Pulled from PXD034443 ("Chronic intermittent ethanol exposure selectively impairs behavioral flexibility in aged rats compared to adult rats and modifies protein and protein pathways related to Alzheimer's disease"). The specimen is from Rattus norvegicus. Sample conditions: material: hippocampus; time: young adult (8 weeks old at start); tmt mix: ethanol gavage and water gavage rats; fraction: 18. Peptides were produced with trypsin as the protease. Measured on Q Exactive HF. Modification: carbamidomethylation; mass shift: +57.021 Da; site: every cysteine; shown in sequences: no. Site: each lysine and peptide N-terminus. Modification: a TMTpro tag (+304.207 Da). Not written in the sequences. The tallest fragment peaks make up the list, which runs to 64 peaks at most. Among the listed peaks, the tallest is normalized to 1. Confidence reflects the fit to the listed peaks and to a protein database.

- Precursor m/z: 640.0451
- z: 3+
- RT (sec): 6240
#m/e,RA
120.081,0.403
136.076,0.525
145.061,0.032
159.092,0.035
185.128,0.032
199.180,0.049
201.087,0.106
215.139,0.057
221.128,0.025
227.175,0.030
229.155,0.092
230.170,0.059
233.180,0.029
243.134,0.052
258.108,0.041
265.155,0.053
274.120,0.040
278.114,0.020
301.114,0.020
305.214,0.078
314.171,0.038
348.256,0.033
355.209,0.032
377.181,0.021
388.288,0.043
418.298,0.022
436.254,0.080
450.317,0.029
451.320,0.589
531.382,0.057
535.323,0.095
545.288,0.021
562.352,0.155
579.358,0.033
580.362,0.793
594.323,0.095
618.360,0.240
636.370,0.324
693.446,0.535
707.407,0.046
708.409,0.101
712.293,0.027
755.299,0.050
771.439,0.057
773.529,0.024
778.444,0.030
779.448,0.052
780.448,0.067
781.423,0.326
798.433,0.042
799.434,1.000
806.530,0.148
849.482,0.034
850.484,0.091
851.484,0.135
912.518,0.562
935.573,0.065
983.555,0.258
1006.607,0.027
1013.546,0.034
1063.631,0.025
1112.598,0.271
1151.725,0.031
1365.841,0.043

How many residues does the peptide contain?
It has 11 residues.

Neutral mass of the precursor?
It comes to 1917.113 Da, via (m/z − 1.00728) × 3.

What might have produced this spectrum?
MVTYLAELLEK
Certainty: 0.99
Runners-up: -

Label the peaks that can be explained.
y1 at 451.320, y2 at 580.362, y3 at 693.446, y4 at 806.530, y5 at 935.573, y6 at 1006.607, b1 at 436.254, b2 at 535.323, b3 at 636.370, b4 at 799.434, b5 at 912.518, b6 at 983.555, b7 at 1112.598, y2-H2O at 562.352, b3-H2O at 618.360, b4-H2O at 781.423, a4 at 771.439, int. LA at 185.128, int. LL-CO at 199.180, int. AE at 201.087, int. EL-CO at 215.139, int. LL at 227.175, int. EL at 243.134, int. LAE at 314.171, imm. Y at 136.076, cleaved tag at 305.214

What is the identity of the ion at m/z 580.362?
The peak at m/z 580.362 is assigned to y2, which represents the last 2 residues (EK), charge 1+.

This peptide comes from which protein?
FRY microtubule binding protein (Fry, A0A096MKB4), residues 2267 to 2277.

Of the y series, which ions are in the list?
y1, y2, y3, y4, y5 and y6.

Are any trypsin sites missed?
No site was missed.